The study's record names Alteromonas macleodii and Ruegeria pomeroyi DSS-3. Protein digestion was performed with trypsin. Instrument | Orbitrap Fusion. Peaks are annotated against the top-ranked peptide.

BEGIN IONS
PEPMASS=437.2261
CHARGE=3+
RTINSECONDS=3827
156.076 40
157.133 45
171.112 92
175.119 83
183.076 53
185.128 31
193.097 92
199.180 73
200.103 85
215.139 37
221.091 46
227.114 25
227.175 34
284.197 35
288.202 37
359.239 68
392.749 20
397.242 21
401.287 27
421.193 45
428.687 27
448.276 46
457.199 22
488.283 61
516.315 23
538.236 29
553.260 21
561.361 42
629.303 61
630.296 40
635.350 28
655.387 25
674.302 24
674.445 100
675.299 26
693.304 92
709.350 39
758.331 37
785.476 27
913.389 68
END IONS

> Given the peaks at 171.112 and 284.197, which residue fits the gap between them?
A gap of 113.085 fits leucine or isoleucine (L/I), residue mass 113.084.

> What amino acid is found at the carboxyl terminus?
H (histidine).

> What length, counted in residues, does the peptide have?
The peptide is 13 residues long.

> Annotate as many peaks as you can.
y1 +H at 156.08, y2 +A at 227.11, y4 +GH at 421.19, y7 +GSQ at 693.30, y8++ +Y at 428.69, y9 +G at 913.39, y9++ at 457.20, b2 +VA at 171.11, b3 +I at 284.20, y7-H2O at 675.30

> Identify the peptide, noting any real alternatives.
VAILGYGSQGHAH
Confidence: 99%

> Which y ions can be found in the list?
y1, y2, y4, y7, y8 and y9.

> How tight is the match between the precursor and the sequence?
theoretical_mz=437.2264; error=-0.8 ppm.

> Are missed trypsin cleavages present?
Missed cleavages: none.

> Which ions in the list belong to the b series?
b2 and b3.